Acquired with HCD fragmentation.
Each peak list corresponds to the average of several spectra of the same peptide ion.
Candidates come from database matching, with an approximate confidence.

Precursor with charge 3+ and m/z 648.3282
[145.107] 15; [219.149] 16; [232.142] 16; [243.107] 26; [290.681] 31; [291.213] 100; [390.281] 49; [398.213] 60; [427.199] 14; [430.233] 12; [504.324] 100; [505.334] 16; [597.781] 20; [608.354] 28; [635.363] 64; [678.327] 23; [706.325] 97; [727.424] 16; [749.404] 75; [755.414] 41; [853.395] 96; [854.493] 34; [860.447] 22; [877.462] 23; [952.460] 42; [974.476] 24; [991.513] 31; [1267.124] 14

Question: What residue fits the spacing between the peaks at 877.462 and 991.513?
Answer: The match is asparagine (N): gap 114.051, residue mass 114.043.

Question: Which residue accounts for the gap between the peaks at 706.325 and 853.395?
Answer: The gap is 147.070, which matches phenylalanine (F), residue mass 147.068.

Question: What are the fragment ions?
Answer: y1 +K[iTRAQ4plex] 291.213, y2 +V 390.281, y3 +N 504.324, y4 +M 635.363, y5 +N 749.404, y6 +Q 877.462, y7 +N 991.513, b1 +[iTRAQ4plex]-S 232.142, b5 706.325, b6 +F 853.395, b7 +V 952.460, y7-NH3 974.476, b3-H3PO4 398.213, b5-H3PO4 608.354, b6-H3PO4 755.414, b7-H3PO4 854.493, a5 678.327, NQ internal 243.107, intact tag 145.107, y3 13C 505.334

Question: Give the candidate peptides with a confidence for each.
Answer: [iTRAQ4plex]-SPS[Phospho]PLFVNQNMNVK[iTRAQ4plex] 90%; else [iTRAQ4plex]-S[Phospho]PSPLFVNQNMNVK[iTRAQ4plex] 5%

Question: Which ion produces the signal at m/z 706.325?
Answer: m/z 706.325 is due to b5, that is, the first 5 residues (SPSPL), charge 1+.

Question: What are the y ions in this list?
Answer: y1, y2, y3, y4, y5, y6 and y7.

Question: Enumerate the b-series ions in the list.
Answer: b1, b5, b6 and b7.